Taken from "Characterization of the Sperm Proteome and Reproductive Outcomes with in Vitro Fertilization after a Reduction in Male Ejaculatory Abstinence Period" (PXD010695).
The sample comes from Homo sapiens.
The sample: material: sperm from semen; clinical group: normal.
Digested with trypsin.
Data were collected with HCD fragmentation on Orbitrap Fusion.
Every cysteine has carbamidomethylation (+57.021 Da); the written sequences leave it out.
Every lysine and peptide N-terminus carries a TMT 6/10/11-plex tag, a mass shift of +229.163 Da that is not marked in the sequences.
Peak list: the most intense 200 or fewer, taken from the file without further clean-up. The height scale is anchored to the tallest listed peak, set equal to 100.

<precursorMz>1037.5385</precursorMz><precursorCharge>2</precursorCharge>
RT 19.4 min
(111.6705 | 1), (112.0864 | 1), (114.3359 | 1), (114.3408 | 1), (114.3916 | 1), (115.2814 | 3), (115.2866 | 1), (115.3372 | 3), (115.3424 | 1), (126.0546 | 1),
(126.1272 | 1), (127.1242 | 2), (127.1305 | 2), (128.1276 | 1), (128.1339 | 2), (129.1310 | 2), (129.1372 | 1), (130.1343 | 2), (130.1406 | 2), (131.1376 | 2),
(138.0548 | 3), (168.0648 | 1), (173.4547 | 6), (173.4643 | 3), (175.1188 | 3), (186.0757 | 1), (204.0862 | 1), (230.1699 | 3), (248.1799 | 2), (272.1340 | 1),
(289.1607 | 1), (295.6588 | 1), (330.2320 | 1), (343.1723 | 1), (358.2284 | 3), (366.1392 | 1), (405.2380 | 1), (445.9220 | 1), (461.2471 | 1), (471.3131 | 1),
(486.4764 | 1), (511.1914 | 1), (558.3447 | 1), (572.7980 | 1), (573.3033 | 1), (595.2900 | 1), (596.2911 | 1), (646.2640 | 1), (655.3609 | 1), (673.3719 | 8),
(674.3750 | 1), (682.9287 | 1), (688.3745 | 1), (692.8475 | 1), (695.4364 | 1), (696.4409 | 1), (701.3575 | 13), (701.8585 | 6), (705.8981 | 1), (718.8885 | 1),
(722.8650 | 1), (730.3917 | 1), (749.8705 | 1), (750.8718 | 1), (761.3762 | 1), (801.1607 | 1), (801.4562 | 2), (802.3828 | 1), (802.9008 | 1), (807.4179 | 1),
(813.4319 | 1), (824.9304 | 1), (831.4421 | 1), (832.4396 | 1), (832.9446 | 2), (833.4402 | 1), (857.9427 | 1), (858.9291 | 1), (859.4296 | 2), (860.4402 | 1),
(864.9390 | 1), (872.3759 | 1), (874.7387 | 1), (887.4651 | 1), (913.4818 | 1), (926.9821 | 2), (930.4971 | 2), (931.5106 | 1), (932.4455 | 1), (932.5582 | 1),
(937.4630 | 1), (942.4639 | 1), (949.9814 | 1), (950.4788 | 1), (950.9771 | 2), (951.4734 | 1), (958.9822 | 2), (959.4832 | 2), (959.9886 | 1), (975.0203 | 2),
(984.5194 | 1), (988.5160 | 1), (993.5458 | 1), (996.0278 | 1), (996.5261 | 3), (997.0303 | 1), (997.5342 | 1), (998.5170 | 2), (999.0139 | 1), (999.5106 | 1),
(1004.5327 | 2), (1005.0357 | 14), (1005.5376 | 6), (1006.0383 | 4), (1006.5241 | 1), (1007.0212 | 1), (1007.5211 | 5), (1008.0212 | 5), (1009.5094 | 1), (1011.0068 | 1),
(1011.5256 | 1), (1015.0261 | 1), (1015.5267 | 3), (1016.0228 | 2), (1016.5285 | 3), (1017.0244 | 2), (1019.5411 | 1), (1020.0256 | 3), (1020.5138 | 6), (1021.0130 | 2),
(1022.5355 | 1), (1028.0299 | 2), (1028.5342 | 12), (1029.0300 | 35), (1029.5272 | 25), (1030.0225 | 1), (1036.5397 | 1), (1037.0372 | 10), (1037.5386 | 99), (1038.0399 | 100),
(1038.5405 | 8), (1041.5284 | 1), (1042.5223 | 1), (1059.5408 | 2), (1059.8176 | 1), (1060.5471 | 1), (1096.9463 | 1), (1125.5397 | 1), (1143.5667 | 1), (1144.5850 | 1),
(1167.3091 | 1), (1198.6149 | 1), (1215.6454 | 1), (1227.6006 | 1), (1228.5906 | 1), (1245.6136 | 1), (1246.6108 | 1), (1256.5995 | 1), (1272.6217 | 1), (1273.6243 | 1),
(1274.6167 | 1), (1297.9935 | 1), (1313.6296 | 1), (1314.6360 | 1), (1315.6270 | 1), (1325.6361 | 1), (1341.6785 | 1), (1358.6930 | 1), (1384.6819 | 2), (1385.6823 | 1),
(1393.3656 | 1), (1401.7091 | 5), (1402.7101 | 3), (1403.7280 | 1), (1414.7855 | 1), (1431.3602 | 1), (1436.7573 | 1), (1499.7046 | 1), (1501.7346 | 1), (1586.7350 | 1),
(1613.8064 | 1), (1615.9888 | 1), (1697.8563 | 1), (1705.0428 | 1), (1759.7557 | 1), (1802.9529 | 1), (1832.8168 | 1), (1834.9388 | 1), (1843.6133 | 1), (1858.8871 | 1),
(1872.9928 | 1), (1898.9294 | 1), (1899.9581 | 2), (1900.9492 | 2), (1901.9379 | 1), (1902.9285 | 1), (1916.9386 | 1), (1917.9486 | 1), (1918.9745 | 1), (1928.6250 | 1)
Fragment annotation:
y1 +R: 175.1188
y2 +N: 289.1607
y4 +TA: 461.2471
y6 +NL: 688.3745
y7 +L: 801.4562
y8 +E: 930.4971
y9 +E: 1059.5408
y10 +R: 1215.6454
y12 +GE: 1401.7091
y12²⁺: 701.3575
y14²⁺ +SD: 802.3828
y15²⁺ +I: 858.9291
b1 +Q: 358.2284
b2 +I: 471.3131
b3 +S: 558.3447
b4 +D: 673.3719
b5 +G: 730.3917
b6 +E: 859.4296
b7 +R: 1015.5267
b8 +E: 1144.5850
b8²⁺: 572.7980
b9 +E: 1273.6243
b12²⁺ +LNL: 807.4179
b13²⁺ +T: 857.9427
b15 +AN: 1899.9581
b15²⁺: 950.4788
y2-NH3: 272.1340
y3-NH3: 343.1723
y8-NH3: 913.4818
y9-H2O: 1041.5284
y10-NH3: 1198.6149
y12-NH3: 1384.6819
y12-NH3²⁺: 692.8475
y13-NH3: 1499.7046
y13-H2O²⁺: 749.8705
y14-NH3: 1586.7350
b4-H2O: 655.3609
b7-NH3: 998.5170
b9-NH3: 1256.5995
b13-NH3: 1697.8563
a1: 330.2320
a6: 831.4421
p-H2O²⁺: 1028.5342
p-NH3²⁺: 1029.0300
p²⁺: 1037.5386
immonium R-NH3: 112.0864
tag ion: 230.1699
reporter ion: 126.1272
reporter ion: 127.1242
reporter ion: 127.1305
reporter ion: 128.1276
reporter ion: 128.1339
reporter ion: 129.1310
reporter ion: 129.1372
reporter ion: 130.1343
reporter ion: 130.1406
reporter ion: 131.1376
b8²⁺ isotope: 573.3033
b4 isotope: 674.3750
y12²⁺ isotope: 701.8585
b6 isotope: 860.4402
b15²⁺ isotope: 950.9771
b15²⁺ 2nd isotope: 951.4734
b7 isotope: 1016.5285
p-NH3²⁺ isotope: 1029.5272
p-NH3²⁺ 2nd isotope: 1030.0225
p²⁺ isotope: 1038.0399
p²⁺ 2nd isotope: 1038.5405
y9 isotope: 1060.5471
b9 isotope: 1274.6167
y12-NH3 isotope: 1385.6823
y12 isotope: 1402.7101
b15 isotope: 1900.9492
b15 2nd isotope: 1901.9379
b15 3rd isotope: 1902.9285
ID: QISDGEREELNLTANR
Certainty: secure, 99%
Modifications: only the fixed ones | Calculated monoisotopic mass: 2073.0653 Da | Precursor error: -1.4 ppm | Intensity explained: 71% | Bond coverage: 14 of 15 | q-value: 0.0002 | Protein match: BAG family molecular chaperone regulator 2 (BAG2, O95816) | Location: 71-86 | Residues the ladder does not order: N11-L12